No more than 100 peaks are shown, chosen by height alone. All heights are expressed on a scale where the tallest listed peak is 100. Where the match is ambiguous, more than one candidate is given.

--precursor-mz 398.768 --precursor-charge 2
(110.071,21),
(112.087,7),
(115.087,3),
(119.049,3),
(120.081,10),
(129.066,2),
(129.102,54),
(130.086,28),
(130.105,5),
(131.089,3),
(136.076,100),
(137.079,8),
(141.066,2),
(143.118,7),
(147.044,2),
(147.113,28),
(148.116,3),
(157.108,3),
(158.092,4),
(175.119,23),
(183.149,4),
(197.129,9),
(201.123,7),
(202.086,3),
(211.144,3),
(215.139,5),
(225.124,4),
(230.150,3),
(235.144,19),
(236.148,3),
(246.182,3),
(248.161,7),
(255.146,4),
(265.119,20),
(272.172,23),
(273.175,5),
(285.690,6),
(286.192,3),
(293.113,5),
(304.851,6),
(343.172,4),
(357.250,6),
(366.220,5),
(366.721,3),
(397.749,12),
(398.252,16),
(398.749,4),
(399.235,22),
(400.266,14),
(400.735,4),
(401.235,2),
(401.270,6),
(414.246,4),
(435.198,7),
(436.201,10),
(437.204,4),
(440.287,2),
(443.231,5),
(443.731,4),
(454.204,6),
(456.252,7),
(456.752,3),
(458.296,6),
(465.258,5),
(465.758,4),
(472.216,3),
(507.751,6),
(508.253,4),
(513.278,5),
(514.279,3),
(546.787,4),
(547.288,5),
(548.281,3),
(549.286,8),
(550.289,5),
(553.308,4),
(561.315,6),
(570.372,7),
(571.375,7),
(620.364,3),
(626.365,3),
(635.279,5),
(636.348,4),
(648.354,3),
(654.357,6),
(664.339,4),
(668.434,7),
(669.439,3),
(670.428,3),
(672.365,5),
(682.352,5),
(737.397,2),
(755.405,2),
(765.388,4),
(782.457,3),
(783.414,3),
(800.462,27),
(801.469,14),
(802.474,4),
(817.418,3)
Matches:
* KPLTPLK: 0.90
Mods: none
Share of listed intensity explained: 18%
Backbone bonds with an ion: 4 of 6
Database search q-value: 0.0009
Residues whose order the peaks leave open: P2-L3, P5-L6
Peak assignments: 129.102 [y1-H2O]; 130.086 [y1-NH3]; 130.105 [y1-H2O isotope]; 131.089 [y1-NH3 isotope]; 147.113 [y1]; 148.116 [y1 isotope]; 357.250 [y3]; 440.287 [b4]; 458.296 [y4]; 668.434 [y6]; 669.439 [y6 isotope]

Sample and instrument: Protein cleavage by trypsin. MS2 spectra: HCD, acquired on Orbitrap Exploris 480.